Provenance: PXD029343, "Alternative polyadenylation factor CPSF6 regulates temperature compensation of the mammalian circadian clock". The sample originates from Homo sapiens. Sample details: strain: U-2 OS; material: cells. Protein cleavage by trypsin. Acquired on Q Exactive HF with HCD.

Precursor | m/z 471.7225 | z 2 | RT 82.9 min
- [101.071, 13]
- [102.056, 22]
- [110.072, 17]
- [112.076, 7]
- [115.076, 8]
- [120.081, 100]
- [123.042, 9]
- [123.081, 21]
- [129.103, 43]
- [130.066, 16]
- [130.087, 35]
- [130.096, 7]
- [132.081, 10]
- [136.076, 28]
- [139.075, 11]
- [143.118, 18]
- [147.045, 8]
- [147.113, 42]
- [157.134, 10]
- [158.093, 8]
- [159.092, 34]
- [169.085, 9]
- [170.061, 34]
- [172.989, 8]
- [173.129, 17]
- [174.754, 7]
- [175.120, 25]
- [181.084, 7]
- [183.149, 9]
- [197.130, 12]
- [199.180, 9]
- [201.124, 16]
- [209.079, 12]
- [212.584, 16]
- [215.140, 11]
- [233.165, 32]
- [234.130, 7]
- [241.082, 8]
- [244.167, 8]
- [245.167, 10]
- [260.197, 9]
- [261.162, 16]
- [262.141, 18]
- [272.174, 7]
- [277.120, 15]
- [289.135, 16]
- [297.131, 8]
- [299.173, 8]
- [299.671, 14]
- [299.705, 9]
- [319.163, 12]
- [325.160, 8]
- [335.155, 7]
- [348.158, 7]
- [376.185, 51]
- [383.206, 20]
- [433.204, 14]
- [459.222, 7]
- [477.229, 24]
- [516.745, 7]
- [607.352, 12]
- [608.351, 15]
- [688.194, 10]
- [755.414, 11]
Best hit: KHEDGGGDK
Confidence: 98%
Lower-ranked matches: none
Elemental formula: C37H59N13O16
Calculated monoisotopic mass: 941.4203 Da
Precursor error: +10.8 ppm
Intensity explained: 24%
Cleavages seen: 5 of 8
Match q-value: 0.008
Neutral mass: 941.430 Da
Order not fixed by the main ion series: K1-D4
Fragment matches: 102.056 = immonium E; 110.072 = immonium H; 129.103 = y1-H2O; 130.087 = y1-NH3; 147.113 = y1; 262.141 = y2; 319.163 = y3; 376.185 = y4; 433.204 = y5